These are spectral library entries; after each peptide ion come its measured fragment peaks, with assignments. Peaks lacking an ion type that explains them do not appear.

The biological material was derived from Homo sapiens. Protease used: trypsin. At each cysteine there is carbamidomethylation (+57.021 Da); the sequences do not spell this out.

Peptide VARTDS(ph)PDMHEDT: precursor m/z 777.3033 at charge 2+
• 327.215 : 5.7 = b3
• 382.135 : 5.0 = internal HED
• 501.193 : 23.8 = y4
• 543.289 : 13.4 = b5
• 595.735 : 25.0 = b10++
• 612.310 : 9.8 = b6-H3PO4
• 632.232 : 10.5 = y5
• 668.783 : 15.0 = b12-H3PO4++
• 717.773 : 22.0 = b12++
• 728.312 : 97.6 = p-H3PO4++
• 728.817 : 100.0 = p-H3PO4++ 13C
• 768.301 : 10.0 = p-H2O++
• 844.313 : 11.9 = y7
• 922.373 : 5.8 = b8
• 1053.405 : 12.7 = b9
Confidence: confident